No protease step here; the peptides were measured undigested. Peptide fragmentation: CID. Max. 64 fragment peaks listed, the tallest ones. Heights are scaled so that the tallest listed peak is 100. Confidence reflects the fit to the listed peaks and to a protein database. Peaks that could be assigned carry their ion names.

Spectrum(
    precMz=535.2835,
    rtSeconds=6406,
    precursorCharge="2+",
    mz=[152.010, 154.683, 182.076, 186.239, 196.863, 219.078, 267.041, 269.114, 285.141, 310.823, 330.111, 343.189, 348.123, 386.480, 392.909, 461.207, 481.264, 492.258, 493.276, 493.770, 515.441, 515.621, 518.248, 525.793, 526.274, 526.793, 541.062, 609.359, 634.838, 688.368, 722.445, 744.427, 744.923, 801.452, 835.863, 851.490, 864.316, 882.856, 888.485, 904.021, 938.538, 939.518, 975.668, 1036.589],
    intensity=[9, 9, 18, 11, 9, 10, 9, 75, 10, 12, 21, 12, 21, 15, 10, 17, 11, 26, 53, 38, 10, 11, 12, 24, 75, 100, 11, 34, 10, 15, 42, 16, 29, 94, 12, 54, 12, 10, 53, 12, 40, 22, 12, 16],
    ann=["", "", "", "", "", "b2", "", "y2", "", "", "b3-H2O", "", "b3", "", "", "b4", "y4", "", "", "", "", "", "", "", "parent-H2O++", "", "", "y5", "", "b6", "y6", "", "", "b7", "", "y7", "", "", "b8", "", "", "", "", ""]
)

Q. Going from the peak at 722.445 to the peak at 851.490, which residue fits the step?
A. The peaks are 129.045 apart, matching glutamate (E) with residue mass 129.043.

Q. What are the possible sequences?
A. MSELKVLSY
How sure: 99%

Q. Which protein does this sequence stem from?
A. Mast/stem cell growth factor receptor Kit (KIT, P10721), residues 638 to 646.